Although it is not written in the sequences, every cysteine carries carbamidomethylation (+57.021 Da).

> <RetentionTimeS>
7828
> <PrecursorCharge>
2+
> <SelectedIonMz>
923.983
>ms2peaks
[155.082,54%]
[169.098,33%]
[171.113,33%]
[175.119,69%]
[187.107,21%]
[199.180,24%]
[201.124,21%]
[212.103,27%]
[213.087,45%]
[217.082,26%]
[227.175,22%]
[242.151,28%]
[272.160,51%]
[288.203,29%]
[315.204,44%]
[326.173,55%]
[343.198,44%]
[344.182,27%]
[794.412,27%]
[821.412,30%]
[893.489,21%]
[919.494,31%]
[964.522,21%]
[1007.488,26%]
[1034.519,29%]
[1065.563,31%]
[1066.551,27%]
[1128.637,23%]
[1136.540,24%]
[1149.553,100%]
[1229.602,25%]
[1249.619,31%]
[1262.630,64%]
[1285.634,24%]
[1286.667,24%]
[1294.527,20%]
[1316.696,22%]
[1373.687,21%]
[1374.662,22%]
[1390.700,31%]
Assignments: y1 175.119 | y2 288.203 | y8 919.494 | y9 1034.519 | y10 1149.553 | y11 1262.630 | y12 1390.700 | b3 344.182 | y12-NH3 1373.687 | b2-H2O 213.087 | b3-H2O 326.173
Match: ETLLQLN(+0.98)DEGNIAFLR (99%)
Mods: deamidation on N7; Formula: C81H131N21O28; Monoisotopic mass: 1845.9472 Da; Explained intensity: 38%; Bond coverage: 8 of 15; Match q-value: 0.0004; Organism: Cupriavidus metallidurans

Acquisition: The sample comes from Cupriavidus metallidurans CH34. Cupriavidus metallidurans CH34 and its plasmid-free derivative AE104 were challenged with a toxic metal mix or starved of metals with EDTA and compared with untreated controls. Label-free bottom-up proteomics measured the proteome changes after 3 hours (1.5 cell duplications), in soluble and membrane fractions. Experimental condition: medium: Tris-buffered mineral salt medium with sodium gluconate. Enzyme used for proteolysis: trypsin. The fragmentation method was HCD, and the measurements were made on Orbitrap Exploris 480.